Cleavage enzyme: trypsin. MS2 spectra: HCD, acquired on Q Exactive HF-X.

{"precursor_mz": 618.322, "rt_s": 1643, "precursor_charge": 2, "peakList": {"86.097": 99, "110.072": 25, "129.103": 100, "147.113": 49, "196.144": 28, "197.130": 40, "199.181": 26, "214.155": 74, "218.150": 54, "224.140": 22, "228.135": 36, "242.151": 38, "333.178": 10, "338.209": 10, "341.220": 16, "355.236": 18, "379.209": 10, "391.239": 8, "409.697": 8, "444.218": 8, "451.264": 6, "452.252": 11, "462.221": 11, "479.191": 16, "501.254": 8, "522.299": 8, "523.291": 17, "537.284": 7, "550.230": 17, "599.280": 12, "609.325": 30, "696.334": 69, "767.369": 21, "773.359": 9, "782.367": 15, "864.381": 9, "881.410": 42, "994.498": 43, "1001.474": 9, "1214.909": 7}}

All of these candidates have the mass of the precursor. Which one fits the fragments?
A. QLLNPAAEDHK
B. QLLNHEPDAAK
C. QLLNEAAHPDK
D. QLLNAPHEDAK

Best fit: D
Counting the matched b and y ions gives 7 for A, 7 for B, 6 for C and 11 for D.

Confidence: firm, 99%
Annotated peaks:
86.097,imm L/I
110.072,imm H
129.103,y1-H2O+
147.113,y1+
214.155,a2+
218.150,y2+
224.140,b2-H2O+
228.135,int LN
242.151,b2+
333.178,y3+
338.209,b3-NH3+
341.220,int LLN
355.236,b3+
379.209,b7-NH3++
451.264,b4-H2O+
452.252,b4-NH3+
462.221,y4+
479.191,int PHED
522.299,b5-H2O+
523.291,b5-NH3+
550.230,int PHEDA
599.280,y5+
609.325,p-H2O++
696.334,y6+
767.369,y7+
864.381,y8-NH3+
881.410,y8+
994.498,y9+
1001.474,b9-NH3+